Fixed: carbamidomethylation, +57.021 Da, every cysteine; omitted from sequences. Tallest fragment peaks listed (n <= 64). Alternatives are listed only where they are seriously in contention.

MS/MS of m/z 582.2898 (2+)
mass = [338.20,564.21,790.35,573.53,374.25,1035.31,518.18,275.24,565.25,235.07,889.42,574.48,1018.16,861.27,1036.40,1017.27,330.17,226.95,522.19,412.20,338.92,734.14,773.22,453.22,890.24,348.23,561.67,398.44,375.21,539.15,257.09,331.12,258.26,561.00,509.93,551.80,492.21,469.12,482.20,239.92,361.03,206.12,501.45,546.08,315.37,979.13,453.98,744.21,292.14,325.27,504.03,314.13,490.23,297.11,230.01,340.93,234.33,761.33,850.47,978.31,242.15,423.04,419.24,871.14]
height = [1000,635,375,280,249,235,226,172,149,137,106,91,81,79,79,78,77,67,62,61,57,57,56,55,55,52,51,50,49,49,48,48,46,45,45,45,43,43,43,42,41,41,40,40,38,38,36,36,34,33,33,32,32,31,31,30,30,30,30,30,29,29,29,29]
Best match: KGEDMNDVKK [0.99]
Modifications: none; Elemental formula: C47H82N14O18S; Error: -0.2 ppm; Explained intensity: 50%; Cleavages seen: 5 of 9; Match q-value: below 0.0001; Protein: D-alanyl-D-alanine carboxypeptidase DacF (dacF, P38422); Observed mass: 1162.565 Da
Fragment ions: 275.24 [y2]; 297.11 [b3-H2O]; 338.20 [b6 2+]; 374.25 [y3]; 375.21 [y3 isotope]; 412.20 [b4-H2O]; 518.18 [y9 2+]; 573.53 [p-H2O 2+]; 773.22 [b7-NH3]; 790.35 [b7]; 889.42 [b8]; 890.24 [b8 isotope]; 978.31 [y8]; 1035.31 [y9]; 1036.40 [y9 isotope]

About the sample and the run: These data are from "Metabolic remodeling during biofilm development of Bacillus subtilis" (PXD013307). Organism: Bacillus subtilis subsp. subtilis NCIB 3610 = ATCC 6051 = DSM 10. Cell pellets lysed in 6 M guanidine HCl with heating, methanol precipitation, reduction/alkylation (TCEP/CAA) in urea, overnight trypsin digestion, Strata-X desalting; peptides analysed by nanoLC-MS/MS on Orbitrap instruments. Conditions of this sample: strain: NCIB 3610; material: pellicle biofilm cells; time: 28 h. Digestion enzyme: trypsin. Fragmentation method: HCD. Low-resolution MS/MS; allow 0.5 m/z on fragment masses.